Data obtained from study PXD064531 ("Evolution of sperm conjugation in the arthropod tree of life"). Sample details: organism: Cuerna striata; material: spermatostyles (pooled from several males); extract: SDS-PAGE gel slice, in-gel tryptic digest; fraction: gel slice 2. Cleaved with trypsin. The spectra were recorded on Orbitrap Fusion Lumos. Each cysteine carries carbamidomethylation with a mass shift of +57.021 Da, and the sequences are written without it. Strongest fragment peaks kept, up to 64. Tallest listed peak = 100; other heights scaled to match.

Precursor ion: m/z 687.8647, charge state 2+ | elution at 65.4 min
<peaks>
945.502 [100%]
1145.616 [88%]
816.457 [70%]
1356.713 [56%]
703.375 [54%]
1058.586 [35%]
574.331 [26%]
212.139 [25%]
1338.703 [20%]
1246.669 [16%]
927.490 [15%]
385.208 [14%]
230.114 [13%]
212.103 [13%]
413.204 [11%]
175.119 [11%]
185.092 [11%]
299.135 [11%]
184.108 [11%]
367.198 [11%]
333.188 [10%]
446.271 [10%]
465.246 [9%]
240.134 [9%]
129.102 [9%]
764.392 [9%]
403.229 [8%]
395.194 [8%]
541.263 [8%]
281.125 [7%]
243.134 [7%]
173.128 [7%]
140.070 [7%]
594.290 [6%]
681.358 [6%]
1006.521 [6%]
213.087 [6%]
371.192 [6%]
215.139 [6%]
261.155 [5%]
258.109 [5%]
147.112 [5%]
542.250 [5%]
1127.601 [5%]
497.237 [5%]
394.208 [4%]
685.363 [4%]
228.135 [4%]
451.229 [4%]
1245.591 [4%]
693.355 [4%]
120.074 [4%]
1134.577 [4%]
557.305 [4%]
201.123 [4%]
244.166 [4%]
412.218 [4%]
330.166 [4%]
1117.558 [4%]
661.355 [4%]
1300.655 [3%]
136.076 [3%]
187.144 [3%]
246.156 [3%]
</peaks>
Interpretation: QTSIEIEQLSAR (confidence 99%)
PTMs: none
Elemental formula: C57H99N17O22
Error: -0.2 ppm
Backbone bonds with an ion: 11 of 11
Measured neutral mass: 1373.715 Da
Annotated peaks: 173.128 internal SI-CO, 175.119 y1, 201.123 internal SI, 212.103 b2-H2O, 213.087 b2-NH3, 215.139 internal IE-CO, 230.114 b2, 243.134 internal IE, 246.156 y2, 258.109 internal EQ, 299.135 b3-H2O, 330.166 internal SIE, 333.188 y3, 371.192 internal IEQ, 412.218 b4-H2O, 413.204 b4-NH3, 446.271 y4, 541.263 b5-H2O, 542.250 b5-NH3, 557.305 y5-NH3, 574.331 y5, 685.363 y6-H2O, 703.375 y6, 816.457 y7, 927.490 y8-H2O, 945.502 y8, 1058.586 y9, 1127.601 y10-H2O, 1145.616 y10, 1246.669 y11